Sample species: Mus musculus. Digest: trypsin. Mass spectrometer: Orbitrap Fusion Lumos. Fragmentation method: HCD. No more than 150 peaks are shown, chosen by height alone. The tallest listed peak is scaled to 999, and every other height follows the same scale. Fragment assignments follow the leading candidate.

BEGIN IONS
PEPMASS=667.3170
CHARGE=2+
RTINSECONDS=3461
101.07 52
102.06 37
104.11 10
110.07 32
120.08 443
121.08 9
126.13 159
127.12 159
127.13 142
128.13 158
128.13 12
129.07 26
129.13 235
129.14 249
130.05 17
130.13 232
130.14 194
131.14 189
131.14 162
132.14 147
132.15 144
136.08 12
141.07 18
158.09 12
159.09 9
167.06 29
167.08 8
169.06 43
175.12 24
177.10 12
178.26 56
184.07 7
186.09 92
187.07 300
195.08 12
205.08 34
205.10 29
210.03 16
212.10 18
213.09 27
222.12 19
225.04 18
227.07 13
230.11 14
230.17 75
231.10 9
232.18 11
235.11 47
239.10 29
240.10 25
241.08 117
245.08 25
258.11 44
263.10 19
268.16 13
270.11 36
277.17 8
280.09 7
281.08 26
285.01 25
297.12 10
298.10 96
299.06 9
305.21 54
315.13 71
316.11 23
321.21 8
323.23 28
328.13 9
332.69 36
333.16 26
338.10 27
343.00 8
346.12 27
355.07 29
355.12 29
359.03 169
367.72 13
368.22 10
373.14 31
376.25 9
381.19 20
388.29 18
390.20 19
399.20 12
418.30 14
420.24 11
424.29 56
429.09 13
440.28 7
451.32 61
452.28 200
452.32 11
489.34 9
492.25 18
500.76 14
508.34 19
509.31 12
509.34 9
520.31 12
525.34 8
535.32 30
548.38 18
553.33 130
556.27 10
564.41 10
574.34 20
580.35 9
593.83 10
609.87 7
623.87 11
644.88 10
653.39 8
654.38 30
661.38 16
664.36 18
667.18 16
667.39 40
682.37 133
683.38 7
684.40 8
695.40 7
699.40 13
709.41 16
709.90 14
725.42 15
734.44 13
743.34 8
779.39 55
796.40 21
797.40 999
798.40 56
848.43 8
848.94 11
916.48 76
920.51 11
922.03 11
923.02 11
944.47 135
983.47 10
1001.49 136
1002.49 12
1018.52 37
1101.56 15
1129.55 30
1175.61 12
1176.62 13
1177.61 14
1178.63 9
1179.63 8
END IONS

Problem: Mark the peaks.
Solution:
b4: 797.40
F immonium: 120.08
y2-H2O: 187.07
reporter: 129.14
reporter: 129.13
reporter: 130.13
b1: 452.28
reporter: 130.14
reporter: 131.14
reporter: 131.14
reporter: 127.12
reporter: 126.13
reporter: 128.13
reporter: 132.14
reporter: 132.15
reporter: 127.13
b6: 1001.49
b5: 944.47
b3: 682.37
b2: 553.33
GQ internal: 186.09
a5: 916.48
y3-H2O: 315.13
b4 isotope: 798.40
a1: 424.29
b4-H2O: 779.39
cleaved tag: 305.21
Q immonium: 101.07
DF-CO internal: 235.11
QE internal: 258.11
E immonium: 102.06
y2: 205.08
y4-NH3: 373.14
b7: 1129.55
b2-H2O: 535.32
a3: 654.38
FG internal: 205.10
TED internal: 346.12
TE-H2O internal: 213.09
FGQ internal: 333.16
ED internal: 245.08
QE-H2O internal: 240.10
y3-NH3: 316.11
DF internal: 263.10
b3-H2O: 664.36
a7: 1101.56
QE-CO internal: 230.11
ED-H2O internal: 227.07
GQ-CO internal: 158.09
b6 isotope: 1002.49
reporter: 128.13
FG-CO internal: 177.10
b6-H2O: 983.47
TE internal: 231.10
F immonium isotope: 121.08
a2: 525.34
b3 isotope: 683.38

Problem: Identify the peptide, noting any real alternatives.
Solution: [+304.2071]-FTEDFGQEG
Conf.: firm

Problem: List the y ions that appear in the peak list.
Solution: y2.

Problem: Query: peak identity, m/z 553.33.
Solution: m/z 553.33 is labelled b2, which refers to the first 2 residues (FT), charge 1+.